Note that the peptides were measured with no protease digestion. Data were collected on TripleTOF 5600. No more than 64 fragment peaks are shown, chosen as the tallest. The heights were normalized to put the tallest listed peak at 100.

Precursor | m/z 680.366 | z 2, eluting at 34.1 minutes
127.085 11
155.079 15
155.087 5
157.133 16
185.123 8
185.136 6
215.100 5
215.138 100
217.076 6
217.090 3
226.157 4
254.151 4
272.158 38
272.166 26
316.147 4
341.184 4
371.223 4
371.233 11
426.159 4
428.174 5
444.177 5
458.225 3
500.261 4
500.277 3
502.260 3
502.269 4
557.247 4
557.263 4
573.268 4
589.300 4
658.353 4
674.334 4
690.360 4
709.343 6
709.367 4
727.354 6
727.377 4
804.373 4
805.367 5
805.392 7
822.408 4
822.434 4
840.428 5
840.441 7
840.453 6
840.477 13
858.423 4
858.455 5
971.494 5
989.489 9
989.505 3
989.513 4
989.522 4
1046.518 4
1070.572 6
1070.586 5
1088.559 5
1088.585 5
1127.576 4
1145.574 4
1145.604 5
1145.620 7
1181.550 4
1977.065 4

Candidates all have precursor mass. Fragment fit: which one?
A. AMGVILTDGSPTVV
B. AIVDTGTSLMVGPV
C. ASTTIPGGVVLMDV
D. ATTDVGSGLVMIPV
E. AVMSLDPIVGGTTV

B, that is, AIVDTGTSLMVGPV. Matched b and y ion counts: 3 for A, 11 for B, 1 for C, 2 for D and 2 for E.

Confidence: 99%
Peak assignments:
215.138 y2
272.158 y3
157.133 a2
155.079 int(GP)
127.085 int(GP-CO)
371.233 y4
185.123 b2
840.441 b9-H2O
727.354 b8-H2O
1070.572 b11-H2O
858.455 b9
215.100 int(VD)
1088.559 b11
971.494 b10-H2O
502.269 y5
254.151 y3-H2O
658.353 b7
316.147 int(VDT)
1145.574 b12
1127.576 b12-H2O
989.505 b10
500.277 b5